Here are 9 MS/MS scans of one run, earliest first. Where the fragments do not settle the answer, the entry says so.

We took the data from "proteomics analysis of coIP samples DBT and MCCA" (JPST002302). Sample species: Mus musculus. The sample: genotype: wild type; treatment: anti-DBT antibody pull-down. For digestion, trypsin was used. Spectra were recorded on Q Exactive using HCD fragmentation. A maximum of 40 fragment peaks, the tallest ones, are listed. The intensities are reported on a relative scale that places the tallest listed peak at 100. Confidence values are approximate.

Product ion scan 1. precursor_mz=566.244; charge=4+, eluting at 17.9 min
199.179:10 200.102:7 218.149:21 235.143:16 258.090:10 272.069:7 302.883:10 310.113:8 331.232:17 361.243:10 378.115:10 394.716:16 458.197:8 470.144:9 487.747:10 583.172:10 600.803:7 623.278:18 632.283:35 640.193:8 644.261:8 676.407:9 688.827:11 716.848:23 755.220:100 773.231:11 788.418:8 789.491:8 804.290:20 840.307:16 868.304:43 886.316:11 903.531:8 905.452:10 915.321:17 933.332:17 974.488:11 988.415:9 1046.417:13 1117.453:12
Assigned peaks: none made
Sequences that fit: unidentified

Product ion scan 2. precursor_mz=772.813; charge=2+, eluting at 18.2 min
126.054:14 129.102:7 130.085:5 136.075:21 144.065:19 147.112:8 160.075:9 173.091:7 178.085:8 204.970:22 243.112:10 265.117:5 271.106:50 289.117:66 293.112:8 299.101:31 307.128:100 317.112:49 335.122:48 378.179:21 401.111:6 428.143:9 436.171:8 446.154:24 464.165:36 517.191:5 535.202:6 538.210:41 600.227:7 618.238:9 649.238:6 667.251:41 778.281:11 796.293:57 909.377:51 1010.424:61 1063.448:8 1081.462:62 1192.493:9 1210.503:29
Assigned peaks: 147.11 is y1+ +K, 378.18 is y3+ +C[+57.0215]A, 538.21 is y4+ +C[+57.0215], 667.25 is y5+ +E, 796.29 is y6+ +E, 909.38 is y7+ +L, 1010.42 is y8+ +T, 1081.46 is y9+ +A, 1210.50 is y10+ +E, 335.12 is b2+ +[+42.0106]-EY, 464.17 is b3+ +E, 535.20 is b4+ +A, 129.10 is y1-H2O+, 130.09 is y1-NH3+, 649.24 is y5-H2O+, 778.28 is y6-H2O+, 1063.45 is y9-H2O+, 1192.49 is y10-H2O+, 317.11 is b2-H2O+, 446.15 is b3-H2O+, 517.19 is b4-H2O+, 618.24 is b5-H2O+, 144.07 is a1+, 307.13 is a2+, 436.17 is a3+, 173.09 is AT internal, 265.12 is YE-CO internal, 293.11 is YE internal, 136.08 is imm(Y)
Sequences that fit:
- [+42.0106]-EYEATLEEC[+57.0215]C[+57.0215]AK - moderate, 75%

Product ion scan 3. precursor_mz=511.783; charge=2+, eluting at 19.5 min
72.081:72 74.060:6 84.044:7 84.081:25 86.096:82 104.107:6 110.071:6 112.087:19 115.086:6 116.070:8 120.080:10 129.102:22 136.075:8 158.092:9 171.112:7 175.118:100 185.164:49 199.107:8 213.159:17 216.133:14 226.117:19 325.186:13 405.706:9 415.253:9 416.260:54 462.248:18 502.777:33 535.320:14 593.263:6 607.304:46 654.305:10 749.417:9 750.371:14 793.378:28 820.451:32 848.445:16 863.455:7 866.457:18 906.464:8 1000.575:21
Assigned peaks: none made
Sequences that fit: no reliable match

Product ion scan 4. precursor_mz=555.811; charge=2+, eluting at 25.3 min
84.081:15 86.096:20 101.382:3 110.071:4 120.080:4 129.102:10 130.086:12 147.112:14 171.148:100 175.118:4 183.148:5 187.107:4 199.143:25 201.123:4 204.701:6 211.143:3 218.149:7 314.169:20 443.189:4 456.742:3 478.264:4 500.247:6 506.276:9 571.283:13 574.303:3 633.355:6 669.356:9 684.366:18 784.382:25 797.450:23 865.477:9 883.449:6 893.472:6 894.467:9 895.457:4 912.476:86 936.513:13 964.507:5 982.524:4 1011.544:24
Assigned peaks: none made
Sequences that fit: no confident match

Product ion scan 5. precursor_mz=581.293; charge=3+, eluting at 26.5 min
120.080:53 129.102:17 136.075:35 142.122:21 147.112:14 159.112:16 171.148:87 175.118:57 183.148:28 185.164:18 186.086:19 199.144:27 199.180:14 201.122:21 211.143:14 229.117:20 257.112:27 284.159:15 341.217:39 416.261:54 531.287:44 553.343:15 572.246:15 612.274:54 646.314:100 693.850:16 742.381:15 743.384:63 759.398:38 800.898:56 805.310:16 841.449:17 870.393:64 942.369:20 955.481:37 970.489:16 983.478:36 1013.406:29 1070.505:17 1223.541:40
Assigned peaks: 175.12 is y1+ +R, 416.26 is y3+ +LQ, 531.29 is y4+ +D, 646.31 is y5+ +D, 759.40 is y6+ +I, 693.85 is y11++, 743.38 is y12++ +V, 800.90 is y13++ +D, 257.11 is b2+ +[+42.0106]-VD, 870.39 is b7+, 983.48 is b8+ +L, 229.12 is a2+, 955.48 is a8+, 341.22 is NLI internal
Sequences that fit:
- [+42.0106]-VDVERDNLIDDLQR - strong, 85%
Monoisotopic mass: 1740.8642 Da
Backbone bonds with an ion: 9 of 13
Protein match: Desmin (Des, P31001)

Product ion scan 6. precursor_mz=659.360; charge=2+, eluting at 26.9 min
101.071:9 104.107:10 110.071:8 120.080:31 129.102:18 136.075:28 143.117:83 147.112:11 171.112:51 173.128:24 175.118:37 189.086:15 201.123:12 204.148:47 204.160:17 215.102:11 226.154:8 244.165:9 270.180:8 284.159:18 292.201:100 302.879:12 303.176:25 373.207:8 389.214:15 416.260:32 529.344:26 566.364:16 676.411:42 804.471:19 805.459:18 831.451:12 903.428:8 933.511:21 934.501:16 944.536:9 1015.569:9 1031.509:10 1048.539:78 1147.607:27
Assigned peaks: 175.12 is y1+ +R, 303.18 is y2+ +Q, 416.26 is y3+ +L, 529.34 is y4+ +L, 676.41 is y5+ +F, 804.47 is y6+ +Q, 933.51 is y7+ +E, 1048.54 is y8+ +N[+0.9840], 1147.61 is y9+ +V, 171.11 is b2+ +GI, 270.18 is b3+ +V, 1031.51 is y8-NH3+, 143.12 is a2+, 215.10 is VN[+0.9840] internal, 389.21 is QFL internal, 101.07 is imm(Q), 120.08 is imm(F)
Sequences that fit:
- GIVN[+0.9840]EQFLLQR - moderate, 75%
- GIVNEQ[+0.9840]FLLQR - very weak, 25%
The peaks do not settle the modification site.
Protein match: Very long-chain specific acyl-CoA dehydrogenase, mitochondrial (Acadvl, P50544)

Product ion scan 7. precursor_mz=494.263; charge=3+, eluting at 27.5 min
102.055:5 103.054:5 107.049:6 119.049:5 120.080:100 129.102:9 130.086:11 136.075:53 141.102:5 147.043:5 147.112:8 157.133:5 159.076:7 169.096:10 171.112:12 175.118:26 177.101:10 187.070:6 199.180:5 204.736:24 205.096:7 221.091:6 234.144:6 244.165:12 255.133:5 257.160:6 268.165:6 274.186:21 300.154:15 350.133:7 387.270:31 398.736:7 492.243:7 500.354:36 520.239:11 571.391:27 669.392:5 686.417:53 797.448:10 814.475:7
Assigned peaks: 175.12 is y1+ +R, 274.19 is y2+ +V, 387.27 is y3+ +L, 500.35 is y4+ +I, 571.39 is y5+ +A, 686.42 is y6+ +N[+0.9840], 814.48 is y7+ +Q, 171.11 is b2+ +LG, 300.15 is b3+ +E, 520.24 is b5+ +YG, 257.16 is y2-NH3+, 669.39 is y6-NH3+, 797.45 is y7-NH3+, 492.24 is a5+, 159.08 is GE-CO internal, 177.10 is GF-CO internal, 187.07 is GE internal, 205.10 is GF internal, 221.09 is YG internal, 350.13 is GEY internal, 102.06 is imm(E), 120.08 is imm(F), 136.08 is imm(Y)
Sequences that fit:
- LGEYGFQN[+0.9840]AILVR - weak, 50%
- LGEYGFQN[+0.9840]ALIVR - weak, 50%
The I/L forms fit the peaks equally well.

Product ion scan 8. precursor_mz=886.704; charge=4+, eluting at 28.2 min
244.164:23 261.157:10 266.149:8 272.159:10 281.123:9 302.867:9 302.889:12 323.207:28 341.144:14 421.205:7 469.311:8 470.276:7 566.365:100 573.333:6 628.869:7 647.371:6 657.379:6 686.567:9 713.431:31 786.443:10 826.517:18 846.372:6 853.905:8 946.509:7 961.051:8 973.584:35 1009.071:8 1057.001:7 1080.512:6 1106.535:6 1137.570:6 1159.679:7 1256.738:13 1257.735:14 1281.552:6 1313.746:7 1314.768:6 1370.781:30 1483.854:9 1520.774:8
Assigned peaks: 244.16 is y2+ +PK, 469.31 is y4+ +PK, 566.37 is y5+ +P, 713.43 is y6+ +F, 826.52 is y7+ +L, 973.58 is y8+ +F, 1159.68 is y10+ +SV, 1256.74 is y11+ +P, 628.87 is y11++, 1313.75 is y12+ +G, 657.38 is y12++, 1370.78 is y13+ +G, 1483.85 is y14+ +L, 261.16 is FL internal, 266.15 is PAP internal, 323.21 is PPK internal, 470.28 is FPPK internal, 1257.74 is y11+ iso1
Sequences that fit:
- RVESKYGPPC[+57.0215]PSC[+57.0215]PAPEFLGGPSVFLFPPKPK as its M+1 isotope - strong, 90%
Monoisotopic mass: 3541.7890 Da
Backbone bonds with an ion: 11 of 31
Protein match: IgG4 (IGHG4, A0A4E9FU10)

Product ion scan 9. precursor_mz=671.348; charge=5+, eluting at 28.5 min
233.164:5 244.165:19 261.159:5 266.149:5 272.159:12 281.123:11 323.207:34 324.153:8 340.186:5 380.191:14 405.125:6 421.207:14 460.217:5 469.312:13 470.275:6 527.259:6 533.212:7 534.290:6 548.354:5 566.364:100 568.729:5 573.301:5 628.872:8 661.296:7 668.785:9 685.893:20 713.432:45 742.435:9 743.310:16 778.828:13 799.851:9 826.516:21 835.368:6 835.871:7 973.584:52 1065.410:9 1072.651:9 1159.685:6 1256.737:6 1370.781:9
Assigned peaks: 244.17 is y2+ +PK, 469.31 is y4+ +PK, 566.36 is y5+ +P, 713.43 is y6+ +F, 826.52 is y7+ +L, 973.58 is y8+ +F, 1072.65 is y9+ +V, 1159.69 is y10+ +S, 1256.74 is y11+ +P, 628.87 is y11++, 1370.78 is y13+ +GG, 685.89 is y13++, 742.44 is y14++ +L, 324.15 is b6-NH3++, 421.21 is b8-NH3++, 233.16 is FL-CO internal, 261.16 is FL internal, 266.15 is PAP internal, 323.21 is PPK internal, 340.19 is PEL internal, 470.28 is FPPK internal
Sequences that fit:
- VESKYGPPC[+57.0215]PSC[+57.0215]PAPELLGGPSVFLFPPKPK - weak, 40%